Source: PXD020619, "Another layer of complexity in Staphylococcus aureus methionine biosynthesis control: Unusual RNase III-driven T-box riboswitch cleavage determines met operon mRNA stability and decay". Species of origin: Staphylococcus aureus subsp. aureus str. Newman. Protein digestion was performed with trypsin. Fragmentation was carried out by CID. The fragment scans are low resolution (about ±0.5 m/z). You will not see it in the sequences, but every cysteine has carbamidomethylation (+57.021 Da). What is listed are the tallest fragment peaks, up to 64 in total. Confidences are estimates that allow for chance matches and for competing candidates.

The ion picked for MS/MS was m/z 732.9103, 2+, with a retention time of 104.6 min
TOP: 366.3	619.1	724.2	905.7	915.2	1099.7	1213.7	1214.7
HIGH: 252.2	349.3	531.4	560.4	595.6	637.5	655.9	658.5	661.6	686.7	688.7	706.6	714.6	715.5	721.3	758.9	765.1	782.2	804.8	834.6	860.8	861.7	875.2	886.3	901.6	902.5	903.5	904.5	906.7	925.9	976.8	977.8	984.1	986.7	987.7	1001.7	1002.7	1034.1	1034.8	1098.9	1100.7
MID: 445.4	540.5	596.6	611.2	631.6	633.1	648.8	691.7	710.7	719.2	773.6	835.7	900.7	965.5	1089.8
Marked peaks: {"y(2)": 252.2, "y(3)-NH3": 349.3, "y(3)": 366.3, "b(5)": 560.4, "y(11)^2": 611.2, "b(6)": 631.6, "y(6)": 706.6, "precursor-H2O^2": 724.2, "y(7)": 834.6, "y(8)": 905.7, "y(8) 13C": 906.7, "y(9)": 976.8, "y(9) 13C": 977.8, "b(9)": 986.7, "b(9) 13C": 987.7, "y(10)": 1089.8, "b(10)": 1099.7, "b(10) 13C": 1100.7, "b(11)": 1213.7}
Assignment: MLMLAAQNILNPK[+8.0142] - 0.99
Mods: a heavy SILAC label on K13; Formula: C58[13C]6H113N15[15N]2O17S2; Share of listed intensity explained: 36%; Precursor neutral mass: 1463.806 Da